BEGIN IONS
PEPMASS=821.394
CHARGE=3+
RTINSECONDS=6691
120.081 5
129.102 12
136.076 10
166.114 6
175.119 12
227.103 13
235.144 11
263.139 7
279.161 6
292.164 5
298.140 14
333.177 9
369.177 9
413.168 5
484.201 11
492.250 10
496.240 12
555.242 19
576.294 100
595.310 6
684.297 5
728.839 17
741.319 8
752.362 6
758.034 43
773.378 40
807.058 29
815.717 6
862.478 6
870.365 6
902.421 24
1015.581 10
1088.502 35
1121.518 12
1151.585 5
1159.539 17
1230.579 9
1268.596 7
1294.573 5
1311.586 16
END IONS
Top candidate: [Carbamyl]-FPC[Carbamidomethyl]QAAARPGPDPAPEAEPERR [60%]
Interpreted peaks: 120.081 = imm F; 166.114 = y2 2+; 175.119 = y1; 279.161 = y4 2+; 298.140 = int APE; 369.177 = int APEA; 492.250 = y8 2+; 576.294 = y10 2+; 758.034 = y21 3+; 815.717 = parent-NH3 3+; 1151.585 = y10; 1294.573 = b12-NH3; 1311.586 = b12

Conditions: Organism: Homo sapiens. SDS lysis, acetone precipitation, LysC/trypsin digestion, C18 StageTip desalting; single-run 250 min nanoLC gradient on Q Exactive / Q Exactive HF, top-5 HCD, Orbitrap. Recorded for this sample: material: cell line; strain: SNU119. The digesting enzyme was trypsin. Dissociation method: HCD.